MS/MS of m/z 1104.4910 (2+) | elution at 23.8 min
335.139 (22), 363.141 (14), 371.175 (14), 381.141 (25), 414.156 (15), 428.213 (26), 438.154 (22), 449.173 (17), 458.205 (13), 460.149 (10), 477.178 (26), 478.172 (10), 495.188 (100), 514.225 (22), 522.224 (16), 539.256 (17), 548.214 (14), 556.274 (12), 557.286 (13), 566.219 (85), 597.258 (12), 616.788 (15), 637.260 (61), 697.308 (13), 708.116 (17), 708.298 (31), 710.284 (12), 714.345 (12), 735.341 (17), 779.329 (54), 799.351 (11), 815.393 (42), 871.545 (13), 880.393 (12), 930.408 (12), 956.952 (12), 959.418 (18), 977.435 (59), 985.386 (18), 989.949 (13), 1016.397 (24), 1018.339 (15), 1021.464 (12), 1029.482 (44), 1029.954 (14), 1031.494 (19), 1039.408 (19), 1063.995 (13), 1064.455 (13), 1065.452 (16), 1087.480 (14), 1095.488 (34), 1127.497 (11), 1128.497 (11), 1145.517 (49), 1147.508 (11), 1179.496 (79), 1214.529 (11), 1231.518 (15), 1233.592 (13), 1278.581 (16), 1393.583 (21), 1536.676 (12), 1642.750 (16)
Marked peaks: 381.141 y3 | 495.188 y5 | 566.219 y6 | 637.260 y7 | 708.298 y8 | 779.329 y9 | 880.393 y10 | 977.435 y11 | 1064.455 y12 | 1179.496 y13 | 1278.581 y14 | 1393.583 y15 | 428.213 b4 | 556.274 b5 | 714.345 b7 | 815.393 b8 | 930.408 b9 | 1029.482 b10 | 1642.750 b17 | 477.178 y5-H2O | 548.214 y6-H2O | 959.418 y11-H2O | 539.256 b5-NH3 | 697.308 b7-NH3 | 1127.497 b11-NH3 | 1214.529 b12-NH3 | 1095.488 precursor-H2O²⁺ | 1065.452 y12 iso1 | 1128.497 b11-NH3 iso1
Proposed peptides: {"VDVNQGTTDVDSPTAAAAGGTM(ox)N": 0.99}
Modifications: oxidation on M22
Elemental formula: C87H142N26O39S
Precursor error: +1.2 ppm
Cleavages seen: 15 of 22
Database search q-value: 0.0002
From protein: TonB-dependent receptor (CCNA_00210, A0A0H3C4Q2)
Observed mass: 2206.967 Da
Peptide ends: one end was not made by the enzyme

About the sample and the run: Organism(s): Caulobacter vibrioides NA1000. The sample: strain: NA1000; medium: PYE. The digestion used trypsin. The mass spectrometer used for acquisition was timsTOF Pro.